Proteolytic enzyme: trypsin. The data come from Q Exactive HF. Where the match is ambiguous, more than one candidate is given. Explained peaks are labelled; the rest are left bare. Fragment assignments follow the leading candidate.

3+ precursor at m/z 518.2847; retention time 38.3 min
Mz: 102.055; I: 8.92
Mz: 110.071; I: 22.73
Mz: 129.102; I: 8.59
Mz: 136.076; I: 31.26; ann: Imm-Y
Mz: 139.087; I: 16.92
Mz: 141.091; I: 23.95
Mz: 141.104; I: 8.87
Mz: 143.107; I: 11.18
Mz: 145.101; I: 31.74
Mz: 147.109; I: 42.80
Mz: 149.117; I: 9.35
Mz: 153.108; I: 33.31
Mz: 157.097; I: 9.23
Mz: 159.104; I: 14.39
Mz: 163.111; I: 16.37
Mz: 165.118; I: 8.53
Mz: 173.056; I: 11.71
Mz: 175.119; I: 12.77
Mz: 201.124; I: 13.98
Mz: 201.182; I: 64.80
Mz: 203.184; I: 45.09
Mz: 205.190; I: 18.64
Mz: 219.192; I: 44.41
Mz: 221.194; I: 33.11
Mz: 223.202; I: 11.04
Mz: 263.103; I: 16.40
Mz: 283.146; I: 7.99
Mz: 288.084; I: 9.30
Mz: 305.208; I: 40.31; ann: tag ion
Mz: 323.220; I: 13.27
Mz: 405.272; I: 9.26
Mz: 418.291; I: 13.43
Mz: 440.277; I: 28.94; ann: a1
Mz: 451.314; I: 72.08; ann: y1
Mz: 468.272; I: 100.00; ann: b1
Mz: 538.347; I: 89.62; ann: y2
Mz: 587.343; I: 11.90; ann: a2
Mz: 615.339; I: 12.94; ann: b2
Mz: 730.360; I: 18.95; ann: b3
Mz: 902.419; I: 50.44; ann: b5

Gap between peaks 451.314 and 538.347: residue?
The match is serine (S): gap 87.033, residue mass 87.032.

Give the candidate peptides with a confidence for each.
(+304.21)-YFDGDLSK(+304.21)
Estimated confidence: confident
Could also be: none